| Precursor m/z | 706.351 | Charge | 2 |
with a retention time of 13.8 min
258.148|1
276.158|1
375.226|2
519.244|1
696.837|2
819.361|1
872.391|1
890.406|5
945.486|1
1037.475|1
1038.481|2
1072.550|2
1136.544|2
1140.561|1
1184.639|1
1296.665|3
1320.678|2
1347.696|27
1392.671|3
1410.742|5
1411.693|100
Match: DRLEGM(+15.99)TAFVEK (0.90)
Modifications: oxidation on M6 | Molecular formula: C60H98N16O21S | Theoretical neutral mass: 1410.6813 Da | Share of listed intensity explained: 73% | Cleavages seen: 6 of 11 | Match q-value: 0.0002 | Order not fixed by the main ion series: L3-T7, E11-K12
Identified fragments: 258.148 -> y2-H2O | 276.158 -> y2 | 375.226 -> y3 | 519.244 -> b9²⁺ | 819.361 -> b7 | 872.391 -> b8-H2O | 890.406 -> b8 | 1037.475 -> b9 | 1072.550 -> b10-CH4SO | 1136.544 -> b10 | 1140.561 -> y10 | 1296.665 -> y11 | 1411.693 -> parent

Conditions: The proteins were cleaved with trypsin. Acquisition instrument: timsTOF Pro.